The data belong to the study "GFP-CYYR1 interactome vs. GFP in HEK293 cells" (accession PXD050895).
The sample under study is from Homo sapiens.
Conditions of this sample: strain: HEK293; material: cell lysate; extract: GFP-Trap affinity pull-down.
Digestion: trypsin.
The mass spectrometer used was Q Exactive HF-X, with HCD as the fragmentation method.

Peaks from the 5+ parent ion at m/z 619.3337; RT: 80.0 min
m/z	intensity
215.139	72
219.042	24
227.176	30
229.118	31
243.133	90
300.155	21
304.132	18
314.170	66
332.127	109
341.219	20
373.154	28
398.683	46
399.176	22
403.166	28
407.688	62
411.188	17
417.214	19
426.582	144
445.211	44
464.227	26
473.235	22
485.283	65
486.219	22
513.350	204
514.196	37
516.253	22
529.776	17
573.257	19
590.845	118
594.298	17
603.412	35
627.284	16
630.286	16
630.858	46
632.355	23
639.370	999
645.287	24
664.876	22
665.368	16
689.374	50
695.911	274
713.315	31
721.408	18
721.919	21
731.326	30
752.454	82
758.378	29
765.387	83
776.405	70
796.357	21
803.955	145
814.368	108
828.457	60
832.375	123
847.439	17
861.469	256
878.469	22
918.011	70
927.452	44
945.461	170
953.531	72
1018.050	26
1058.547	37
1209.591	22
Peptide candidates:
* KDGNASGTTLLEALDCILPPTRPTDKPLR | 99%
Mass error: -0.5 ppm
Explained intensity: 81%
Backbone bonds with an ion: 15 of 28
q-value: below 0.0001
Neutral mass: 3091.632 Da
Peak assignments: 513.350 -> y4, 590.845 -> y10++, 639.370 -> y11++, 426.582 -> y11+++, 695.911 -> y12++, 752.454 -> y13++, 803.955 -> y14++, 861.469 -> y15++, 918.011 -> y16++, 953.531 -> y17++, 1018.050 -> y18++, 573.257 -> b6, 630.286 -> b7, 731.326 -> b8, 832.375 -> b9, 945.461 -> b10, 473.235 -> b10++, 1058.547 -> b11, 529.776 -> b11++, 594.298 -> b12++, 630.858 -> y11-NH3++, 713.315 -> b8-H2O, 814.368 -> b9-H2O, 407.688 -> b9-H2O++, 927.452 -> b10-H2O, 464.227 -> b10-H2O++, 215.139 -> int(TL), 219.042 -> int(DC), 227.176 -> int(LL), 229.118 -> int(LD), 243.133 -> int(LE), 300.155 -> int(ALD), 314.170 -> int(LEA), 332.127 -> int(LDC), 403.166 -> int(ALDC), 445.211 -> int(LDCI)